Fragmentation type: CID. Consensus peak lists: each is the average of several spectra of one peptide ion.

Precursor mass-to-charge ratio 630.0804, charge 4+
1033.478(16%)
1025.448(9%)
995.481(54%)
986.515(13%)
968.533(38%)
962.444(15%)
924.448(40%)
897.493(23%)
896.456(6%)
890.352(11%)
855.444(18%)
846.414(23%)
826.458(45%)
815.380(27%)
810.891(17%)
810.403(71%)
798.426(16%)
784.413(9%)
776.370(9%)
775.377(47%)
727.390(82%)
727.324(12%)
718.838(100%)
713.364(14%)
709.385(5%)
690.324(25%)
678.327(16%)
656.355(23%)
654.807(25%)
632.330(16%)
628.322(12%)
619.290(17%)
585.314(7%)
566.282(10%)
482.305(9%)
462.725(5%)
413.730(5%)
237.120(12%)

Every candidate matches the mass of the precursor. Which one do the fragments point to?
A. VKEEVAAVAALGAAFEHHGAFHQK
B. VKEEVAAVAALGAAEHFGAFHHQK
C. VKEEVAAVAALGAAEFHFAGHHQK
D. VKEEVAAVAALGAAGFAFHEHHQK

Which one? D, VKEEVAAVAALGAAGFAFHEHHQK.

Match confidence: confident
Identified fragments: y13 2+ (718.838) | b7 (727.390) | y14 2+ (775.377) | b8 (826.458) | b10 (968.533) | y6 (815.380) | y12 2+ (690.324) | y11 2+ (654.807) | b6 (656.355) | y16 2+ (846.414) | b9 (897.493) | y15 2+ (810.891) | y10 2+ (619.290) | y8 (1033.478) | y5 (678.327) | y7 (962.444) | b5 (585.314) | b8 2+ (413.730) | b7-H2O (709.385)